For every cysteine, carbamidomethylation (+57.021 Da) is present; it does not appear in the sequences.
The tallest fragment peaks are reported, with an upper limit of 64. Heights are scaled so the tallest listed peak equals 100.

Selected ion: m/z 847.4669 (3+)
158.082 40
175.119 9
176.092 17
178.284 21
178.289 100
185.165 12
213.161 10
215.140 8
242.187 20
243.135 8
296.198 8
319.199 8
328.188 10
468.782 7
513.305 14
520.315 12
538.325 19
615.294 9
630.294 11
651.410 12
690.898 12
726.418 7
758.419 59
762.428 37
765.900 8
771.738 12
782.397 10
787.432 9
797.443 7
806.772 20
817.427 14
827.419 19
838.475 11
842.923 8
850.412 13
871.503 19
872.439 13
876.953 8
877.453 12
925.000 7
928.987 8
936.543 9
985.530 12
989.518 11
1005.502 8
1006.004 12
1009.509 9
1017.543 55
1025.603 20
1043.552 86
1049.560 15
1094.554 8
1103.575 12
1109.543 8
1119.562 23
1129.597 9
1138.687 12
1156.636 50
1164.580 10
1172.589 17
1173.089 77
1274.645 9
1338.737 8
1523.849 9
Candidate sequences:
1. RIEEVLTLALQNE(+14.02)PSGMQVVTAK - 40%
Neutral mass: 2539.379 Da
Peak labels:
  319.199 y3
  468.782 b8-H2O++
  513.305 b9++
  690.898 b12++
  758.419 y7-H2O
  762.428 b13++
  1017.543 y10
  1025.603 b9
  1138.687 b10
  1274.645 y12
  1523.849 b13

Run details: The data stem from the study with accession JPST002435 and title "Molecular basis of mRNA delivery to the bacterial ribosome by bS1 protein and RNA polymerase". Source species: Escherichia coli. Recorded for this sample: fraction: peptide SEC fraction 7. Cleaved with trypsin. The measurements used Orbitrap Fusion Lumos as the mass spectrometer and HCD for fragmentation.